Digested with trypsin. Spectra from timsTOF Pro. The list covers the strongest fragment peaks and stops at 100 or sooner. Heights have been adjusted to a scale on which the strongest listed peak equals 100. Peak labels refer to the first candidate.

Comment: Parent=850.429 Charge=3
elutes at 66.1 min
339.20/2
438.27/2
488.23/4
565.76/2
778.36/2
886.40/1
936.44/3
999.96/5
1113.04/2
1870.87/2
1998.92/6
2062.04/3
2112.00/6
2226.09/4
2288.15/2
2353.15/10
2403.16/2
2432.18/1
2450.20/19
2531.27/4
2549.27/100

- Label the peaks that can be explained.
  b4 (438.27); y4 (488.23); y10(2+) (565.76); y14(2+) (778.36); y16(2+) (886.40); y8 (936.44); y18(2+) (999.96); y20(2+) (1113.04); y17 (1870.87); y18 (1998.92); b19 (2062.04); y19 (2112.00); b21 (2288.15); y21 (2353.15); b22 (2403.16); y22-H2O (2432.18); y22 (2450.20); p (2549.27)

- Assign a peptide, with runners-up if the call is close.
  1) VPQIIQVSERPGDGHPFGFPEDK, probability 0.99

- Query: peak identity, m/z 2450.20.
  The peak at m/z 2450.20 is the ion y22, which here means the last 22 residues (PQIIQVSERPGDGHPFGFPEDK), charge 1+.